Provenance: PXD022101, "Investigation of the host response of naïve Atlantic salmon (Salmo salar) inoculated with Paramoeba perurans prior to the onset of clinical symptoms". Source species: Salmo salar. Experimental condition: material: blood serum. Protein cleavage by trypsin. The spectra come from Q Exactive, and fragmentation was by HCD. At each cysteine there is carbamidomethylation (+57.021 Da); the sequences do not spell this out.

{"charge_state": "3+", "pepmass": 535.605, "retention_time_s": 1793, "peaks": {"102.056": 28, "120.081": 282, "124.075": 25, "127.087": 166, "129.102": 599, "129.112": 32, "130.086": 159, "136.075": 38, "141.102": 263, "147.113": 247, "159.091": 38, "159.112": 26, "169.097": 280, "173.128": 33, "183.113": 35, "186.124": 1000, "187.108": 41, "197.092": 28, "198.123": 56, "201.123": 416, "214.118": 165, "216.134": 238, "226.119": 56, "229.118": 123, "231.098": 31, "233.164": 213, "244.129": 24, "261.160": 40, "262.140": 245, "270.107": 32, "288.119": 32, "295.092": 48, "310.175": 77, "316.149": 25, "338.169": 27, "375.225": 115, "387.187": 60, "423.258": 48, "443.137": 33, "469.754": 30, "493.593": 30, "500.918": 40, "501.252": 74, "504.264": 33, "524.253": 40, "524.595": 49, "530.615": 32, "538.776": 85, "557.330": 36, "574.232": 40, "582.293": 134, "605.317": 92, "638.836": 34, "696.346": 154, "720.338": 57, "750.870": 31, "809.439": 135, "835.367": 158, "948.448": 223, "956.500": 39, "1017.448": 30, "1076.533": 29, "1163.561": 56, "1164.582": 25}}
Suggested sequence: NVDISKLDDTEIDK
Estimated confidence: 0.99
Modifications: none | Chemical formula: C67H113N17O28 | Calculated mass: 1603.7941 Da | Matched intensity: 65% | Bonds covered: 12 of 13 | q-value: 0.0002 | Protein: Complement factor H (LOC106595673, A0ABM3CBC1) | Location: 38-51 | Protein's organism: Salmo salar | Precursor neutral mass: 1603.793 Da | Residues the ladder does not order: N1-V2
Fragment matches: y1 at 147.113, y2 at 262.140, y3 at 375.225, y4 at 504.264, y5 at 605.317, y6 at 720.338, y7 at 835.367, y8 at 948.448, y9 at 1076.533, y9^2 at 538.776, y10 at 1163.561, y10^2 at 582.293, y11^2 at 638.836, y12^2 at 696.346, b2 at 214.118, y1-H2O at 129.102, y1-NH3 at 130.086, y2-H2O at 244.129, b2-NH3 at 197.092, a2 at 186.124, int. IS-CO at 173.128, int. IS-H2O at 183.113, int. SK-H2O at 198.123, int. IS at 201.123, int. SK at 216.134, int. DI at 229.118, int. TE at 231.098, int. DIS at 316.149, immonium E at 102.056